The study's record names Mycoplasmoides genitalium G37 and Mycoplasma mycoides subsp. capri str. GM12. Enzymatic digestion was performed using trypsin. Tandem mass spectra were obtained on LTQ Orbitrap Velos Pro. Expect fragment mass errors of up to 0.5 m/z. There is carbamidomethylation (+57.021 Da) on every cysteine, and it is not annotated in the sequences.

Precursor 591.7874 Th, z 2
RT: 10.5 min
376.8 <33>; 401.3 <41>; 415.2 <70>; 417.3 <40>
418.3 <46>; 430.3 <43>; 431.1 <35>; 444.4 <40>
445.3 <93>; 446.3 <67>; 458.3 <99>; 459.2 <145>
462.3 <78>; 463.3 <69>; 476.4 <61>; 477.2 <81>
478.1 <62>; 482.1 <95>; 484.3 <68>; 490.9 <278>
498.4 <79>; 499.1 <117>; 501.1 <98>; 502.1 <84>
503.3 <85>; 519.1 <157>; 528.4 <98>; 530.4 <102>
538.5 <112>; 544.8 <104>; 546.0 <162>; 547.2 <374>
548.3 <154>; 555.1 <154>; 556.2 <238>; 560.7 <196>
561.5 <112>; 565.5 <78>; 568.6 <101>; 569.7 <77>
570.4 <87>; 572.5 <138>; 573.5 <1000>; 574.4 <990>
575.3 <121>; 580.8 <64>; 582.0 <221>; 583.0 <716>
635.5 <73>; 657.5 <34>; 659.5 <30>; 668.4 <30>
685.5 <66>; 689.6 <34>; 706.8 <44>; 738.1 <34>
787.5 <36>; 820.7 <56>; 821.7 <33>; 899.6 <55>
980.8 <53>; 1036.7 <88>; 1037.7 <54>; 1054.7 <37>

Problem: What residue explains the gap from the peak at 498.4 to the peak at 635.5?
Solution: The observed gap, 137.1, agrees with the residue mass of histidine (H), 137.1.

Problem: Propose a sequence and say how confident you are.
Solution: TTCNAHTLHK 0.99

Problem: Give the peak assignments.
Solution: 583.0 = precursor-18^2+, 490.9 = y8^2+, 459.2 = b4-18, 477.2 = b4, 498.4 = y4, 635.5 = y5, 685.5 = b6, 668.4 = b6-17

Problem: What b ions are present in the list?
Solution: b4 and b6.